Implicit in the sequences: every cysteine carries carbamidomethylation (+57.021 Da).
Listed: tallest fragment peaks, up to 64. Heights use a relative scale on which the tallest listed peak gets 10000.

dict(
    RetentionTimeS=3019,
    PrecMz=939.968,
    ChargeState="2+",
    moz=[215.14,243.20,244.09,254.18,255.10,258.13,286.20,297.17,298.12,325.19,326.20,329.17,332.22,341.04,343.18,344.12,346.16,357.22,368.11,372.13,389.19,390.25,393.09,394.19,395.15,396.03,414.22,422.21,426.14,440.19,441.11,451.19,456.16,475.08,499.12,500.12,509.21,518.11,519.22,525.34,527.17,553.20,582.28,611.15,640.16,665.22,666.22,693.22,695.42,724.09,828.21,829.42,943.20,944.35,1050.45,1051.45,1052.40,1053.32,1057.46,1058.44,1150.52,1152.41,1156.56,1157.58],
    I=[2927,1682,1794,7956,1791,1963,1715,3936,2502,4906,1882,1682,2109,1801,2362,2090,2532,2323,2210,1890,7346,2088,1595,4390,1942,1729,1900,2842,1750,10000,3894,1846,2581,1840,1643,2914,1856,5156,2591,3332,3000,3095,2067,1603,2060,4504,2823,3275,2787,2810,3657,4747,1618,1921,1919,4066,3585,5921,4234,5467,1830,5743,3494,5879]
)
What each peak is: 332.22 [y3 +GQK], 389.19 [y4 +G], 518.11 [y5 +E], 665.22 [y6 +F], 828.21 [y7 +Y], 943.20 [y8 +D], 1057.46 [y9 +N], 1156.56 [y10 +V], 254.18 [b3 +PVG], 325.19 [b4 +A], 440.19 [b5 +D], 553.20 [b6 +L], 1051.45 [b11], 258.13 [y2-17], 372.13 [y4-17], 500.12 [y5-18], 422.21 [b5-18], 582.28 [a7], 695.42 [a8], 390.25 [y4 13C], 441.11 [b5 13C]
Candidates: {"PVGADLGLVNDYFEGGQK": 0.99}
Mods: none | Matched intensity: 42% | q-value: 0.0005 | From protein: Phosphoglucosamine mutase (glmM, O34824) | Protein's organism: Bacillus subtilis | Observed mass: 1877.921 Da | Order not fixed by the main ion series: P1-G3, G7-L8, G16-K18

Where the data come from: Organism: Bacillus subtilis subsp. subtilis NCIB 3610 = ATCC 6051 = DSM 10. Sample conditions: strain: NCIB 3610; material: pellicle biofilm cells; time: 32 h. The peptides come from proteins digested with trypsin. The fragmentation method was HCD. MS2 resolution: low (0.5 m/z tolerance).